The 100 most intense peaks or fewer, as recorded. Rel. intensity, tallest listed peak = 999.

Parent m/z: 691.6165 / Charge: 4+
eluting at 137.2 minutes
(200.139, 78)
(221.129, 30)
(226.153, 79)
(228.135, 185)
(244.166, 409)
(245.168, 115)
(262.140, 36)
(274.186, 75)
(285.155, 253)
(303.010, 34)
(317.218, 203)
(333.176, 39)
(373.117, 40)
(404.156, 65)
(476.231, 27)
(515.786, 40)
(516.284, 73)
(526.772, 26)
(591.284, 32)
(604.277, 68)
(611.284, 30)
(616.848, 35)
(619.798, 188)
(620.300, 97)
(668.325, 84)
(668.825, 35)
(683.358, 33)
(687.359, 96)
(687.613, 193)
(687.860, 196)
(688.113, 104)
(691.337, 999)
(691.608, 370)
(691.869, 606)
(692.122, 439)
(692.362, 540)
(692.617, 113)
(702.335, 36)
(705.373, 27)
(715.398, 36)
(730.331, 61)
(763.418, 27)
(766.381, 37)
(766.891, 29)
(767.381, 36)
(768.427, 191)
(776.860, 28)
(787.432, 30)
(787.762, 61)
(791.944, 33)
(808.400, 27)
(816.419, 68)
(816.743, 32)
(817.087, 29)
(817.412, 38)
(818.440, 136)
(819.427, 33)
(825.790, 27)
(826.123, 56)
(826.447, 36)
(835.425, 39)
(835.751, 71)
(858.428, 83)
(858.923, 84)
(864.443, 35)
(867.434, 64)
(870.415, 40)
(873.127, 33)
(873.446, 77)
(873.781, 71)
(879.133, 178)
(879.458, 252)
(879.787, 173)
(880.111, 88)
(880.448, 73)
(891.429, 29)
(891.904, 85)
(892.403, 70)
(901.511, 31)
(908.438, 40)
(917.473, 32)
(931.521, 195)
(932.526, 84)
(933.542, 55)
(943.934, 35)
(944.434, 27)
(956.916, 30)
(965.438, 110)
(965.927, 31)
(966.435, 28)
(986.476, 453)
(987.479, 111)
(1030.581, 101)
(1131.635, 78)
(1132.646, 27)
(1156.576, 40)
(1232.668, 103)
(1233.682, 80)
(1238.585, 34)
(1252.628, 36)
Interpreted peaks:
- 317.218: y3+ +GLK
- 818.440: y7+
- 931.521: y8+ +L
- 1030.581: y9+ +V
- 1131.635: y10+ +T
- 1232.668: y11+ +T
- 616.848: y11++
- 763.418: y14++ +PPV
- 791.944: y15++ +G
- 787.432: y21+++
- 825.790: y22+++ +D
- 879.133: y23+++ +C(cam)
- 404.156: b3+ +KC(cam)D
- 526.772: b8++
- 591.284: b9++ +E
- 1238.585: b10+ +G
- 619.798: b10++
- 668.325: b11++ +P
- 766.381: b13++ +PV
- 867.434: b15++ +TT
- 816.419: b21+++
- 1252.628: b22++ +G
- 835.425: b22+++
- 873.127: b23+++ +L
- 611.284: b10-NH3++
- 808.400: b14-NH3++
- 858.428: b15-H2O++
- 908.438: b16-NH3++
- 687.359: parent-NH3++++
- 620.300: b10++ isotope
- 668.825: b11++ isotope
- 687.613: parent-NH3++++ isotope
- 687.860: parent-NH3++++ 2nd isotope
- 688.113: parent-NH3++++ 3rd isotope
- 787.762: y21+++ isotope
- 826.123: y22+++ isotope
- 858.923: b15-H2O++ isotope
- 932.526: y8+ isotope
- 1132.646: y10+ isotope
- 1233.682: y11+ isotope
Best candidate: KC(cam)DLHRLEEGPPVTTVLTREDGLK (almost certain)
Formula: C118H199N35O39S | Calculated monoisotopic mass: 2762.4385 Da | Precursor error: -0.6 ppm | Explained intensity: 30% | Cleavages seen: 15 of 23 | Measured neutral mass: 2762.437 Da | Order not fixed by the main ion series: L4-E8, P12-V13, T18-D21

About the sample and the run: Sample organism: Homo sapiens. The sample: material: high-grade serous ovarian tumour tissue; clinical group: high-grade serous ovarian cancer. Proteolysis: trypsin. The experiment used HCD for fragmentation.